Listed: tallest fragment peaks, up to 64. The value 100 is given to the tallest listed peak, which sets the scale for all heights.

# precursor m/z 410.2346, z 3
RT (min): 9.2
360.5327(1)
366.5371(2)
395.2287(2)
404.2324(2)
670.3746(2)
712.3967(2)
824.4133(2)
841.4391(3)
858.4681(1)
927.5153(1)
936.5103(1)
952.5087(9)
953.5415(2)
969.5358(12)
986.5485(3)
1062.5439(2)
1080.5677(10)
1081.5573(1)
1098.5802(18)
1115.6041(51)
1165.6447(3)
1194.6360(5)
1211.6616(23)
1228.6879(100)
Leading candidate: NRREREKQL, strong
Chemical formula: C49H89N21O16 | Monoisotopic mass: 1227.6796 Da | Mass error: +1.9 ppm | Bonds covered: 3 of 8 | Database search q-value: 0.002 | Source protein: Zinc finger protein 330 (ZNF330, Q9Y3S2) | Residues: 14-22 | Protein's organism: Homo sapiens
Peak identities: precursor-H2O+++ (404.2324) | b5 (712.3967) | b6-NH3 (824.4133) | b6 (841.4391) | b7-NH3 (952.5087) | b7 (969.5358) | b8-NH3 (1080.5677) | precursor (1228.6879)

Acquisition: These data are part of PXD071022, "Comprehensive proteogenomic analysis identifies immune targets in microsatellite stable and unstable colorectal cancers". Taxon: Homo sapiens. Conditions of this sample: material: primary tumor tissue (colon); clinical group: colorectal adenocarcinoma; extract: HLA class I peptides (W6/32 immunoprecipitation). The peptides went into the measurement without being digested by a protease. For these measurements the instrument was Orbitrap Ascend.